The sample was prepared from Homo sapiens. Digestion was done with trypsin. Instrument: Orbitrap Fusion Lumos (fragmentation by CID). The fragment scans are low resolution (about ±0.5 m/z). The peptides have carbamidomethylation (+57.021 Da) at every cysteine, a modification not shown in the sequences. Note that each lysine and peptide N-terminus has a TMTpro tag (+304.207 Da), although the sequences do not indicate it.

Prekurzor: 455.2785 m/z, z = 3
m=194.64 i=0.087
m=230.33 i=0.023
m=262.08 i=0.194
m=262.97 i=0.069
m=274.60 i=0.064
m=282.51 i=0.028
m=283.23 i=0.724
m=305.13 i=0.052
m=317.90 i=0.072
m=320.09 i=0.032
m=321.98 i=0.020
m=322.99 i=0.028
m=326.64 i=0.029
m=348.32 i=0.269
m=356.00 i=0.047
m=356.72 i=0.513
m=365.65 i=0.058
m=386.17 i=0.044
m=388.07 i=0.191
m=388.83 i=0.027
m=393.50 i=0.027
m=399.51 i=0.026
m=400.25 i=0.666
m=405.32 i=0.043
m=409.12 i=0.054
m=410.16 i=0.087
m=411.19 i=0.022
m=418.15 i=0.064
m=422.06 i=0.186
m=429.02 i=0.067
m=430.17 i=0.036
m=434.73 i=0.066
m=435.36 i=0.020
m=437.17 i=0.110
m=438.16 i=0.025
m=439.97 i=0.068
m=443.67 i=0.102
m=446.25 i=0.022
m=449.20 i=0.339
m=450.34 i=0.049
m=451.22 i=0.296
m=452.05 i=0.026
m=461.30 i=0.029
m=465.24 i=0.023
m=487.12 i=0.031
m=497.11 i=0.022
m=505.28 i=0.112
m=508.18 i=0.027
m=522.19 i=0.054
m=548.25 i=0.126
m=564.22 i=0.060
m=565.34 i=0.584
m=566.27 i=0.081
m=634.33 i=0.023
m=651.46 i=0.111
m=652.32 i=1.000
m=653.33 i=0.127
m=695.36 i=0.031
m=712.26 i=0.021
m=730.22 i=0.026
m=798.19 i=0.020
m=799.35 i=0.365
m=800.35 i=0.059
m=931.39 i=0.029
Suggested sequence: SLFFGGK - 99%
Theoretical neutral mass: 1362.8157 Da | Protein's organism: Homo sapiens | Stretches of unproven order: S1-L2
Peak identities:
283.23  y3++
348.32  y4-NH3++
356.72  y4++
400.25  b4++
449.20  precursor-H2O+++
451.22  y1
452.05  y1 iso1
505.28  b2
508.18  y2
548.25  y3-NH3
565.34  y3
566.27  y3 iso1
634.33  b3-H2O
652.32  b3
653.33  b3 iso1
695.36  y4-NH3
799.35  b4
800.35  b4 iso1